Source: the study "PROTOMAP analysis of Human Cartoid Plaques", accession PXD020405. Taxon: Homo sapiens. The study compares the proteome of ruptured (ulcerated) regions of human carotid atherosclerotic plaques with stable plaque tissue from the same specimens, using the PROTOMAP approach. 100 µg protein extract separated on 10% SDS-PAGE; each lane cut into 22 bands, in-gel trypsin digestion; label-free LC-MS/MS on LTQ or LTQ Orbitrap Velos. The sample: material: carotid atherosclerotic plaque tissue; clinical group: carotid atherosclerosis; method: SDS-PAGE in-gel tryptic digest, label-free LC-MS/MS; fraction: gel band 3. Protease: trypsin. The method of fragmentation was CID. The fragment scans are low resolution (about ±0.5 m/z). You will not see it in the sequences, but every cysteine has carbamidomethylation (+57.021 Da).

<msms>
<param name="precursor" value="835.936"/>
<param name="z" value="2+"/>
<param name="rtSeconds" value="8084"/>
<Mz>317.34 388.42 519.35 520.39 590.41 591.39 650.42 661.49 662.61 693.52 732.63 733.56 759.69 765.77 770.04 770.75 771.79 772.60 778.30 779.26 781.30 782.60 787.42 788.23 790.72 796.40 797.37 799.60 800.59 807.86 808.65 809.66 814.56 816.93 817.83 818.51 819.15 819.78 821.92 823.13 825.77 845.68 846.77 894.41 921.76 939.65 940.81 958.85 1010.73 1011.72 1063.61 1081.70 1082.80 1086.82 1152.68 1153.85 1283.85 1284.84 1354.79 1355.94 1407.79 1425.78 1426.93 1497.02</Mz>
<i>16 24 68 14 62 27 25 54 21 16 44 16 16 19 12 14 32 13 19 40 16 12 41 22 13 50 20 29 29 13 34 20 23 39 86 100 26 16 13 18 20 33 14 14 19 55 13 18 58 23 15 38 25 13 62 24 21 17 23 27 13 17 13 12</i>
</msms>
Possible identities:
1. [Formyl]-TPTQEQLLAAAMAAAR	90%
Monoisotopic mass: 1669.8458 Da
Matched intensity: 49%
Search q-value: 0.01
Source protein: Adipocyte enhancer-binding protein 1 (AEBP1, Q8IUX7)
Protein's organism: Homo sapiens
Neutral mass: 1669.857 Da
Order not fixed by the main ion series: P2-E5, Q6-L7
Matched peaks: 317.34: y3; 388.42: y4; 519.35: y5; 520.39: y5 13C; 590.41: y6; 591.39: y6 13C; 661.49: y7; 662.61: y7 13C; 732.63: y8; 733.56: y8 13C; 771.79: y15^2; 845.68: y9; 846.77: y9 13C; 939.65: b8; 940.81: b8 13C; 1010.73: b9; 1011.72: b9 13C; 1063.61: b10-18; 1081.70: b10; 1082.80: b10 13C; 1086.82: y11; 1152.68: b11; 1153.85: b11 13C; 1283.85: b12; 1284.84: b12 13C; 1354.79: b13; 1407.79: b14-18; 1425.78: b14; 1497.02: b15